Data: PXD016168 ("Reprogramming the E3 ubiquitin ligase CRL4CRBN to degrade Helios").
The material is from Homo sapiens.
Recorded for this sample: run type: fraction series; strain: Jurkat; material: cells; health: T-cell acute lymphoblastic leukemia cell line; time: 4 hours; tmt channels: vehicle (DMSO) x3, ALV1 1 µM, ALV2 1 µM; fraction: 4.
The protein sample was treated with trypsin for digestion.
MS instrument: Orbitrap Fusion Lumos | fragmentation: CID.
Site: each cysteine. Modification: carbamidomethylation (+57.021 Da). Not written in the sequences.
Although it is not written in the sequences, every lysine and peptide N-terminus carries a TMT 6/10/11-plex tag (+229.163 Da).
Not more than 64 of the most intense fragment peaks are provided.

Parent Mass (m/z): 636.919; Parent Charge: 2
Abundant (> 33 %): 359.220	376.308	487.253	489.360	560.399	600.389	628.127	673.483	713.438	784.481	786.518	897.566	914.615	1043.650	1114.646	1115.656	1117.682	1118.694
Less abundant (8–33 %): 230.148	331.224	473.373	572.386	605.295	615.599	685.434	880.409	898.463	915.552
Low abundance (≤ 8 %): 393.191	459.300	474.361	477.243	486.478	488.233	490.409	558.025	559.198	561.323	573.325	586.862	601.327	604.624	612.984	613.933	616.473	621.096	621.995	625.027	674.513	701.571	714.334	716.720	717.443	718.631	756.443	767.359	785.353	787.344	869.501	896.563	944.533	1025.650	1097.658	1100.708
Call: EQLIALK [low] / EQLLALK [low]
The I/L forms fit the peaks equally well.
Precursor neutral mass: 1271.823 Da
Fragment matches (best match):
ion	m/z
a1	331.224
b1	359.220
y2	489.360
y3	560.399
y4	673.483
b4	713.438
b5	784.481
b6	897.566
y6	914.615